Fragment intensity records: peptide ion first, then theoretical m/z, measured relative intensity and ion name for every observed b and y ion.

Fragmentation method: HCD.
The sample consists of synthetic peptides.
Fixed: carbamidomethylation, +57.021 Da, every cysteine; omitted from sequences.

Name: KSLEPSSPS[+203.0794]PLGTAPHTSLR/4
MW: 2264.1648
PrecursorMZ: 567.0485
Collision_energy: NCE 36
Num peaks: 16
175.119 150 y(1)
355.701 140 y(6)^2
383.884 360 y(11)^3
458.261 340 b(4)
470.254 490 y(9)^2
526.796 280 y(10)^2
575.322 729 y(11)^2
613.342 80 y(5)
642.346 270 b(6)
710.394 729 y(6)
729.378 999 b(7)
781.432 140 y(7)
895.452 130 b(16)^2
939.501 729 y(9)
1052.585 250 y(10)
1149.637 529 y(11)

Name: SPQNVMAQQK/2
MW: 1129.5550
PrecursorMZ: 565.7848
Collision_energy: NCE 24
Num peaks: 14
147.113 223 y(1)
185.092 276 b(2)
275.171 105 y(2)
403.230 118 y(3)
427.194 223 b(4)
473.742 263 y(8)^2
474.267 421 y(4)
522.269 907 y(9)^2
526.262 526 b(5)
605.308 999 y(5)
657.302 92 b(6)
704.376 355 y(6)
818.419 579 y(7)
946.477 368 y(8)

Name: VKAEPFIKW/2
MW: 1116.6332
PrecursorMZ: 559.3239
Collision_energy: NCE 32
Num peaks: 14
205.097 749 y(1)
228.171 360 b(2)
299.208 130 b(3)
333.192 969 y(2)
428.250 160 b(4)
446.276 130 y(3)
509.790 410 y(8)^2
672.372 180 b(6)
690.397 999 y(5)
785.456 490 b(7)
819.440 150 y(6)
890.477 899 y(7)
913.551 190 b(8)
1018.572 160 y(8)

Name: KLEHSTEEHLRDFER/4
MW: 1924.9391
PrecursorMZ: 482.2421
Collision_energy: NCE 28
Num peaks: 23
175.119 180 y(1)
254.648 130 b(4)^2
298.164 90 b(5)^2
324.839 20 y(7)^3
367.853 30 y(8)^3
371.229 20 b(3)
413.209 20 b(7)^2
418.225 120 y(6)^2
444.549 110 y(10)^3
451.230 160 y(3)
473.560 200 y(11)^3
477.730 519 b(8)^2
486.754 360 y(7)^2
508.288 170 b(4)
519.246 629 y(12)^3
551.275 340 y(8)^2
562.261 180 y(13)^3
566.257 40 y(4)
599.955 879 y(14)^3
615.797 779 y(9)^2
666.321 719 y(10)^2
709.837 999 y(11)^2
778.366 210 y(12)^2

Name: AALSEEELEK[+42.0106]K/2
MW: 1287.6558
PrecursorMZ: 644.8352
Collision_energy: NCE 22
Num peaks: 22
143.081 150 b(2)
147.113 160 y(1)
256.166 320 b(3)
317.218 200 y(2)
343.198 160 b(4)
446.261 220 y(3)
472.240 100 b(5)
473.740 20 y(7)^2
517.256 60 y(8)^2
559.345 170 y(4)
573.798 969 y(9)^2
601.283 70 b(6)
609.317 100 y(10)^2
688.388 210 y(5)
730.325 110 b(7)
817.430 390 y(6)
843.409 110 b(8)
946.473 360 y(7)
972.452 80 b(9)
1033.505 999 y(8)
1142.558 140 b(10)
1146.589 180 y(9)

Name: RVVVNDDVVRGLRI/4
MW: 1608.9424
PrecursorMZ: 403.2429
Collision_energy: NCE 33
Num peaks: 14
132.102 40 y(1)
256.177 360 b(2)
288.203 20 y(2)
307.708 40 y(5)^2
355.245 999 b(3)
357.243 150 y(6)^2
406.777 330 y(7)^2
454.314 220 b(4)
458.309 80 y(4)
464.290 260 y(8)^2
521.804 280 y(9)^2
568.357 50 b(5)
578.825 390 y(10)^2
628.359 30 y(11)^2

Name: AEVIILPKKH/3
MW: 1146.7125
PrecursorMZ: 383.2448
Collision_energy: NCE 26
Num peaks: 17
156.077 410 y(1)
201.087 709 b(2)
255.163 100 y(4)^2
284.172 100 y(2)
300.155 90 b(3)
311.705 160 y(5)^2
368.247 290 y(6)^2
412.267 50 y(3)
413.239 70 b(4)
424.789 589 y(7)^2
474.324 979 y(8)^2
509.319 999 y(4)
526.324 20 b(5)
538.845 250 y(9)^2
622.404 450 y(5)
735.488 519 y(6)
848.572 70 y(7)

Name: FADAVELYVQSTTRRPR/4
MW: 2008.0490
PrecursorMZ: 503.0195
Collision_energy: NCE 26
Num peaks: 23
219.113 170 b(2)
334.140 50 b(3)
367.548 20 y(9)^3
405.177 20 b(4)
421.902 30 y(10)^3
437.254 30 y(7)^2
459.597 30 y(11)^3
501.284 110 y(8)^2
502.611 100 y(12)^3
504.245 20 b(5)
535.634 180 y(13)^3
550.818 170 y(9)^2
559.313 180 y(14)^3
597.655 999 y(15)^3
621.334 539 y(16)^3
632.349 310 y(10)^2
633.288 20 b(6)
688.891 280 y(11)^2
746.372 10 b(7)
753.413 490 y(12)^2
802.947 120 y(13)^2
838.466 30 y(14)^2
895.979 20 y(15)^2

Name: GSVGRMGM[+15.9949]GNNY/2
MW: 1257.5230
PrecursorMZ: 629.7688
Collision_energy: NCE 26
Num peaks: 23
145.061 140 b(2)
182.081 300 y(1)
244.129 60 b(3)
296.124 599 y(2)
301.151 50 b(4)
457.252 529 b(5)
482.210 210 b(10)^2
508.208 200 y(9)^2
539.232 979 b(11)^2
557.742 450 y(10)^2
588.292 470 b(6)
601.258 40 y(11)^2
614.224 80 y(5)
645.314 260 b(7)
671.245 90 y(6)
792.349 859 b(8)
802.286 140 y(7)
849.371 300 b(9)
958.387 120 y(8)
963.414 999 b(10)
1015.408 849 y(9)
1077.456 260 b(11)
1114.477 90 y(10)